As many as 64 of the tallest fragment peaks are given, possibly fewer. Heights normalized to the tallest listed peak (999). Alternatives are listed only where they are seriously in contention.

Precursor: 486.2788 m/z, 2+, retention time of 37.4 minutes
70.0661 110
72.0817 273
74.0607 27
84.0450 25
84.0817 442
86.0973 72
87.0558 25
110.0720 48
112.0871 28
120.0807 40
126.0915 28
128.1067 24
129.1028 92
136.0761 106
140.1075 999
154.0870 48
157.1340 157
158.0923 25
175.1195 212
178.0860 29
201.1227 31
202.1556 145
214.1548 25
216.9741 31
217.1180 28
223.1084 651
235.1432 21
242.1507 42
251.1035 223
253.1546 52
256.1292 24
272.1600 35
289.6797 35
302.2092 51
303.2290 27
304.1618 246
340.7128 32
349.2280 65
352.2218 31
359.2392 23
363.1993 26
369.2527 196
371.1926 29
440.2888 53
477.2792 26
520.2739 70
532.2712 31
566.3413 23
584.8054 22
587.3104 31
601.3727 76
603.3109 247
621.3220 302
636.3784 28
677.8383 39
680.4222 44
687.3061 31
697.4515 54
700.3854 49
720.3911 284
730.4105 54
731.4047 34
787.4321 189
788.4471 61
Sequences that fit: {"K(+56.03)K(+56.03)ALDER": "highly likely"}
Mods: propionylation on K1 and propionylation on K2; Mass error: -1.7 ppm; Share of listed intensity explained: 23%; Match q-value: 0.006; Protein: Drebrin (DBN1, Q16643); Species: Homo sapiens; Observed mass: 970.543 Da
Fragment annotation:
84.05,imm(E-H2O)
86.10,imm(L/I)
112.09,imm(R-NH3)
157.13,a1
158.09,y1-NH3
175.12,y1
304.16,y2
352.22,b2-NH3
369.25,b2
440.29,b3
477.28,prec-H2O++
532.27,y4
603.31,y5
787.43,y6

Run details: The sample was prepared from Homo sapiens. Sample conditions: strain: U2OS; material: cells (histone gel bands from total extract). Peptides were generated by digestion with trypsin. Data were collected with HCD fragmentation on Q Exactive HF.